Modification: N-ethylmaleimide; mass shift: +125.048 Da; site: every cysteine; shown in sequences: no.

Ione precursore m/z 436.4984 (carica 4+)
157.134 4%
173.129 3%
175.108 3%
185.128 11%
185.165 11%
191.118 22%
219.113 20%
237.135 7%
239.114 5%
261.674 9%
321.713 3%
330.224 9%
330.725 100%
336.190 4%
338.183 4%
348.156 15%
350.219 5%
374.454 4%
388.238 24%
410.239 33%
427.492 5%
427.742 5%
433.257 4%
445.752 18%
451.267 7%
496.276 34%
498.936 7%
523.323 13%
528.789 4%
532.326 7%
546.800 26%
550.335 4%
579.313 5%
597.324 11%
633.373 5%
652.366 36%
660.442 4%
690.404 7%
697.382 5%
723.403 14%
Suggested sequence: IVHTVTTTDDPVIR[+10.0083]R[+10.0083]
Estimated confidence: high, 99%
Elemental formula: C62[13C]12H127N15[15N]8O24
Theoretical neutral mass: 1741.9590 Da
Matched intensity: 57%
Cleavages seen: 9 of 14
Protein match: Eukaryotic translation initiation factor 3 subunit D-1 (eIF3d1, Q9VCK0)
Position in protein: 229-243
Species: Drosophila melanogaster
Order not shown by the fragments: I1-H3, P11-R14
Marked peaks:
- 185.128: y1
- 660.442: y5
- 330.725: y5^2+
- 388.238: y6^2+
- 445.752: y7^2+
- 496.276: y8^2+
- 546.800: y9^2+
- 597.324: y10^2+
- 697.382: y12^2+
- 350.219: b3
- 451.267: b4
- 550.335: b5
- 433.257: b4-18
- 532.326: b5-18
- 633.373: b6-18
- 185.165: a2
- 237.135: VH internal
- 239.114: HT internal
- 338.183: VHT internal

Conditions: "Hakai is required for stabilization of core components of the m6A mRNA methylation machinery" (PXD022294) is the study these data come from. Material from Drosophila melanogaster was analysed. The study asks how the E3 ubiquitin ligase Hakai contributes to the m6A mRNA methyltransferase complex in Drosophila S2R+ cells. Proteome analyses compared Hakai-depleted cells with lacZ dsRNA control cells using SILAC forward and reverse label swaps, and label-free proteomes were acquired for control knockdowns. enzyme=trypsin. Recorded with HCD fragmentation (instrument: Q Exactive Plus).